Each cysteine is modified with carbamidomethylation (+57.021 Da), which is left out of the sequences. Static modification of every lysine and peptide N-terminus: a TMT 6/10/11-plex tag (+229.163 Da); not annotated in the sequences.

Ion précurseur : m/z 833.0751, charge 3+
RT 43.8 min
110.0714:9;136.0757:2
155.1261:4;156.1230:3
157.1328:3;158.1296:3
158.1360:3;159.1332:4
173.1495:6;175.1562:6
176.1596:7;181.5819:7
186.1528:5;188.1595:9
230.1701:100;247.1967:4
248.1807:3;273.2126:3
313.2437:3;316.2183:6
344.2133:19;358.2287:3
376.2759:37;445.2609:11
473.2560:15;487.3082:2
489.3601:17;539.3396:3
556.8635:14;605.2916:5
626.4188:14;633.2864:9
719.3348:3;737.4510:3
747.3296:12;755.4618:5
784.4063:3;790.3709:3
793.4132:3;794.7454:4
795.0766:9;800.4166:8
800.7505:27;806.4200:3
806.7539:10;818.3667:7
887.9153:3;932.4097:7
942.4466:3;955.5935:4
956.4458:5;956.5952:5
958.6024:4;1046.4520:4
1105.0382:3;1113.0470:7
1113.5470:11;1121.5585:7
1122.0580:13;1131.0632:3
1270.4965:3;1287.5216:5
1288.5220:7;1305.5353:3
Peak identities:
whole tag 230.1701
y1 376.2759
b1 344.2133
y2 489.3601
b2 473.2560
y5²⁺ 556.8635
y3 626.4188
b4 747.3296
a2 445.2609
b3 633.2864
imm. H 110.0714
prec-H3PO4³⁺ 800.4166
b6 932.4097
b10-H3PO4+i 1288.5220
b5 818.3667
a1 316.2183
a3 605.2916
b10-H3PO4 1287.5216
y4 755.4618
b7 1046.4520
a5 790.3709
a4 719.3348
y4-H2O 737.4510
Shortlist: {"NECNANNGS[Phospho]DKEHLK": 0.99}
Mods: phosphorylation on S9 | Molecular formula: C91[13C]12H169N27[15N]3O37PS | Calculated monoisotopic mass: 2496.2037 Da | Bond coverage: 12 of 14 | Taxon: Plasmodium falciparum

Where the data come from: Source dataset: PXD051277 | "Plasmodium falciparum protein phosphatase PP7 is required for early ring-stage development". Sample origin: Plasmodium falciparum 3D7. Experimental condition: strain: 3D7 DiCre PP7-HA:loxP; material: schizonts (saponin-lysed parasite pellet); medium: RPMI 1640 with Albumax II in human erythrocytes; extract: SMOAC phosphopeptide enrichment, basic reversed-phase fractionation; tmt channels: vehicle (DMSO) vs rapamycin-induced PP7 disruption, 5 each; fraction: fraction 4. The digesting enzyme was trypsin. Instrument used: Orbitrap Eclipse. Fragmentation used: HCD.